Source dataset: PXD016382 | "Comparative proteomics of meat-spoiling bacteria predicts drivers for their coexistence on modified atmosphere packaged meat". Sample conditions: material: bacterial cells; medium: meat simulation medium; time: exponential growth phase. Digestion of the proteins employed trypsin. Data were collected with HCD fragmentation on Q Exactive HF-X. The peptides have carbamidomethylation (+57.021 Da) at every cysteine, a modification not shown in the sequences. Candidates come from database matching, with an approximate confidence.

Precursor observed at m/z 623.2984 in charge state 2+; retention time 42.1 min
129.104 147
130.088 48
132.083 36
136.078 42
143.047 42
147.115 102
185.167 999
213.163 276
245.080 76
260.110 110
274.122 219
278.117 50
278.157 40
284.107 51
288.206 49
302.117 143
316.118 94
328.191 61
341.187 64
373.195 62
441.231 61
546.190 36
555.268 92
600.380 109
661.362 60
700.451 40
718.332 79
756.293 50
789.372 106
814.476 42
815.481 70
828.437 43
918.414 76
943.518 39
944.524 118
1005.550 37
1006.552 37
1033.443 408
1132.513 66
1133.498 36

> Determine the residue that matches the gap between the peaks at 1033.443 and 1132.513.
The difference is 99.070, which corresponds to valine (V), residue mass 99.068.

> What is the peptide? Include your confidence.
LVDEAYNYMK
Assignment confidence: 0.90

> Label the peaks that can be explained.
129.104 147 y1-H2O
130.088 48 y1-NH3
132.083 36 unassigned
136.078 42 imm. Y
143.047 42 unassigned
147.115 102 y1
185.167 999 a2
213.163 276 b2
245.080 76 int. DE
260.110 110 unassigned
274.122 219 unassigned
278.117 50 int. YN
278.157 40 y2
284.107 51 unassigned
288.206 49 unassigned
302.117 143 unassigned
316.118 94 int. DEA
328.191 61 b3
341.187 64 unassigned
373.195 62 unassigned
441.231 61 unassigned
546.190 36 unassigned
555.268 92 y4
600.380 109 unassigned
661.362 60 unassigned
700.451 40 unassigned
718.332 79 y5
756.293 50 unassigned
789.372 106 y6
814.476 42 unassigned
815.481 70 unassigned
828.437 43 unassigned
918.414 76 y7
943.518 39 unassigned
944.524 118 unassigned
1005.550 37 unassigned
1006.552 37 unassigned
1033.443 408 y8
1132.513 66 y9
1133.498 36 unassigned
Probably co-isolated: DWEDVPDKIK [z=2] - b2 302.117, b4 546.190, y5 600.380, y7 814.476, y8 943.518